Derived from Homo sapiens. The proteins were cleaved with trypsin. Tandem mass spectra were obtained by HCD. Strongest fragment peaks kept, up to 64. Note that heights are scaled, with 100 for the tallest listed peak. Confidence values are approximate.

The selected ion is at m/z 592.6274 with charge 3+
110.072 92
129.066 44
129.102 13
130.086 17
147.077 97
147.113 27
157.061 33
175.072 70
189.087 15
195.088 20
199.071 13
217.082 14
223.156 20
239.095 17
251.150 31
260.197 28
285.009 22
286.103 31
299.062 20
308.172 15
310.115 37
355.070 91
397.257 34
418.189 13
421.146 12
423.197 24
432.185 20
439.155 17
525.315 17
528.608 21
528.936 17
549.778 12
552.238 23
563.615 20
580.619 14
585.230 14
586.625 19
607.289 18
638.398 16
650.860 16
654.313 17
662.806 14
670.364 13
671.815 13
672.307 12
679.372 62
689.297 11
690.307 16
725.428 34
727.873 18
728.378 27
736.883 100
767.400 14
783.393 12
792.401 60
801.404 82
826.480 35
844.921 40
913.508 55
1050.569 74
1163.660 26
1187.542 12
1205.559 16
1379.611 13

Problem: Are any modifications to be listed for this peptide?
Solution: Yes, this peptide carries deamidation on N4.

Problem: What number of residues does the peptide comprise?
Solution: 16 amino acid residues.

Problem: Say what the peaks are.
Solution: 147.113 -> y1 | 260.197 -> y2 | 397.257 -> y3 | 525.315 -> y4 | 638.398 -> y5 | 725.428 -> y6 | 826.480 -> y7 | 913.508 -> y8 | 1050.569 -> y9 | 1163.660 -> y10 | 650.860 -> y11 2+ | 679.372 -> y12 2+ | 736.883 -> y13 2+ | 801.404 -> y14 2+ | 844.921 -> y15 2+ | 563.615 -> y15 3+ | 175.072 -> b2 | 432.185 -> b8 2+ | 1379.611 -> b13 | 690.307 -> b13 2+ | 129.102 -> y1-H2O | 130.086 -> y1-NH3 | 670.364 -> y12-H2O 2+ | 727.873 -> y13-H2O 2+ | 792.401 -> y14-H2O 2+ | 157.061 -> b2-H2O | 286.103 -> b3-H2O | 147.077 -> a2 | 586.625 -> prec-H2O 3+ | 189.087 -> internal-ST | 195.088 -> internal-GH | 199.071 -> internal-SE-H2O | 217.082 -> internal-SE | 223.156 -> internal-HI-CO | 251.150 -> internal-HI | 308.172 -> internal-GHI | 310.115 -> internal-N[+0.9840]GH | 423.197 -> internal-N[+0.9840]GHI | 439.155 -> internal-EN[+0.9840]GH | 110.072 -> immonium H | 728.378 -> y13-H2O 2+ M+1

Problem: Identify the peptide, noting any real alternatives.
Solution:
  SSEN[+0.9840]GHIHSTSLQHIK 99%